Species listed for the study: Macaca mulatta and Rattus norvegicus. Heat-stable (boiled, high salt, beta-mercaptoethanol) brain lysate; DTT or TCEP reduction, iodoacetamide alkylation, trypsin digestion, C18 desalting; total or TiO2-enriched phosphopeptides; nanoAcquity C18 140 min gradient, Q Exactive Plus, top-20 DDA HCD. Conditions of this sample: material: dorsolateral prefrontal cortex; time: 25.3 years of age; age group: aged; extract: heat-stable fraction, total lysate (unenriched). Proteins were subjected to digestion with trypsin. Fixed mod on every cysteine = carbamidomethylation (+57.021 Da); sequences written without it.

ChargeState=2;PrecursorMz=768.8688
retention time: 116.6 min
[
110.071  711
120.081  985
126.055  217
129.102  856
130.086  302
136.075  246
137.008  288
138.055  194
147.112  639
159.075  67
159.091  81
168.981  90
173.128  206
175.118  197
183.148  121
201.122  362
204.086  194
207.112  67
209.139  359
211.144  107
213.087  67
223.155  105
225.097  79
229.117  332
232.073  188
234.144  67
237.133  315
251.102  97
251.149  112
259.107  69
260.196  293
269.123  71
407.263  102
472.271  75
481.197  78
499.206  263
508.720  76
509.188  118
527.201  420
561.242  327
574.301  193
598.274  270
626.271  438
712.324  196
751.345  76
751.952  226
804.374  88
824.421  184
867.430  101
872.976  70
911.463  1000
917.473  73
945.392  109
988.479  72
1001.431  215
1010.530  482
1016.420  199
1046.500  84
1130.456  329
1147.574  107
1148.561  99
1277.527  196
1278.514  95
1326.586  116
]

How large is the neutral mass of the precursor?
1535.723 Da, calculated as (m/z − 1.00728) × 2.

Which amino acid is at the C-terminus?
Residue: lysine (K).

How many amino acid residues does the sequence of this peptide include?
14 residues long.

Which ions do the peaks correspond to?
147.112 -> y1 +K, 260.196 -> y2 +L, 407.263 -> y3 +F, 824.421 -> y7, 911.463 -> y8 +S, 1010.530 -> y9 +V, 1147.574 -> y10 +H, 574.301 -> y10++, 232.073 -> b2 +AC, 527.201 -> b5 +ASH, 626.271 -> b6 +V, 945.392 -> b9 +STM, 1016.420 -> b10 +A, 508.720 -> b10++, 1130.456 -> b11 +N, 1277.527 -> b12 +F, 129.102 -> y1-H2O, 130.086 -> y1-NH3, 509.188 -> b5-H2O, 499.206 -> a5, 598.274 -> a6, 159.075 -> internal AS, 209.139 -> internal HV-CO, 225.097 -> internal SH, 237.133 -> internal HV, 110.071 -> immonium H, 120.081 -> immonium F

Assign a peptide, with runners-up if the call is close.
- ACASHVSTMANFLK - 99%

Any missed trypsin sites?
Count: 0.